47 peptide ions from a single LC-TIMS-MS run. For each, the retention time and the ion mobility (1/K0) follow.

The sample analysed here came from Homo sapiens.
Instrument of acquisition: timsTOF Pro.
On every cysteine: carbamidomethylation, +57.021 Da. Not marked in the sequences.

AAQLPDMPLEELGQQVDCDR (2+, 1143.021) RT 80.7 min; 1/K0 = 1.258
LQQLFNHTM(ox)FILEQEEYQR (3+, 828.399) RT 68.9 min; 1/K0 = 0.950
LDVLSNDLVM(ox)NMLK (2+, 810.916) RT 88.1 min; 1/K0 = 1.057
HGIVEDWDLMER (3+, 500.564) RT 62.3 min; 1/K0 = 0.807
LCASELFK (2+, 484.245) RT 50.4 min; 1/K0 = 0.862
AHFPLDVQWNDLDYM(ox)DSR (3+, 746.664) RT 75.6 min; 1/K0 = 0.914
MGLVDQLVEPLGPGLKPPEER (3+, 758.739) RT 81.3 min; 1/K0 = 0.924
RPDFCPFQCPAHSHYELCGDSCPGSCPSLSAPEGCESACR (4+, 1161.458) RT 56.5 min; 1/K0 = 1.006
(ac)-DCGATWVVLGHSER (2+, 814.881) RT 57.7 min; 1/K0 = 1.087
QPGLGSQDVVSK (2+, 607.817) RT 31.9 min; 1/K0 = 0.912
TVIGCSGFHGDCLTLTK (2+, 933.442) RT 52.1 min; 1/K0 = 1.209
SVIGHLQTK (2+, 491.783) RT 22.1 min; 1/K0 = 0.864
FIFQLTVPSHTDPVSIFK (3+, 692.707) RT 91.2 min; 1/K0 = 0.897
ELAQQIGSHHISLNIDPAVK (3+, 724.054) RT 57.5 min; 1/K0 = 0.956
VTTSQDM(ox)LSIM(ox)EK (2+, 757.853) RT 35.8 min; 1/K0 = 0.997
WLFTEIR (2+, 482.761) RT 68.4 min; 1/K0 = 0.851
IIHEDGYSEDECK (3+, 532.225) RT 24.4 min; 1/K0 = 0.801
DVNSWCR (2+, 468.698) RT 27.9 min; 1/K0 = 0.809
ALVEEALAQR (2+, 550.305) RT 44.9 min; 1/K0 = 0.892
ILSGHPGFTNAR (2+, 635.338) RT 29.1 min; 1/K0 = 0.982
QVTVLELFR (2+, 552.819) RT 77.8 min; 1/K0 = 0.883
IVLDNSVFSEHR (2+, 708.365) RT 49.7 min; 1/K0 = 0.991
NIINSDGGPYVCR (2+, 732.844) RT 44.4 min; 1/K0 = 0.992
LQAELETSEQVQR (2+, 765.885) RT 37.8 min; 1/K0 = 1.024
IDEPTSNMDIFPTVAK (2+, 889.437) RT 70.7 min; 1/K0 = 1.117
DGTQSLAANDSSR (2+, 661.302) RT 21.7 min; 1/K0 = 0.929
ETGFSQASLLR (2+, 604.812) RT 50.1 min; 1/K0 = 0.925
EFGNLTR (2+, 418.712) RT 30.4 min; 1/K0 = 0.785
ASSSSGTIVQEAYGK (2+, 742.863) RT 35.7 min; 1/K0 = 1.007
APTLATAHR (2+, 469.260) RT 15.8 min; 1/K0 = 0.826
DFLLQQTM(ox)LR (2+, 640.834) RT 63.0 min; 1/K0 = 0.940
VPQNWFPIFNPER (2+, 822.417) RT 85.8 min; 1/K0 = 1.045
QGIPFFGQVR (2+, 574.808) RT 68.3 min; 1/K0 = 0.855
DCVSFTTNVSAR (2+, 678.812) RT 43.6 min; 1/K0 = 0.974
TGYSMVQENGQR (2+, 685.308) RT 28.1 min; 1/K0 = 0.952
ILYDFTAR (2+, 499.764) RT 52.0 min; 1/K0 = 0.846
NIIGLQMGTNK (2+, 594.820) RT 50.8 min; 1/K0 = 0.915
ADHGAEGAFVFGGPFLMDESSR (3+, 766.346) RT 82.0 min; 1/K0 = 0.917
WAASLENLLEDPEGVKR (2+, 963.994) RT 75.3 min; 1/K0 = 1.200
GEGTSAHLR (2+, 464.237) RT 0.4 min; 1/K0 = 0.807
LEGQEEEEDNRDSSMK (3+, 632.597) RT 21.0 min; 1/K0 = 0.885
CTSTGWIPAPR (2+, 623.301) RT 48.0 min; 1/K0 = 0.929
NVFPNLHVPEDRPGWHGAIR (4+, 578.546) RT 55.9 min; 1/K0 = 0.872
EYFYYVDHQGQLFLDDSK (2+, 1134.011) RT 71.6 min; 1/K0 = 1.261
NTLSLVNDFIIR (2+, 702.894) RT 85.6 min; 1/K0 = 1.001
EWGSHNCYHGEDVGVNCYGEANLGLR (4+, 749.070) RT 53.5 min; 1/K0 = 0.984
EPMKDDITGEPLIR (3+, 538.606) RT 49.4 min; 1/K0 = 0.872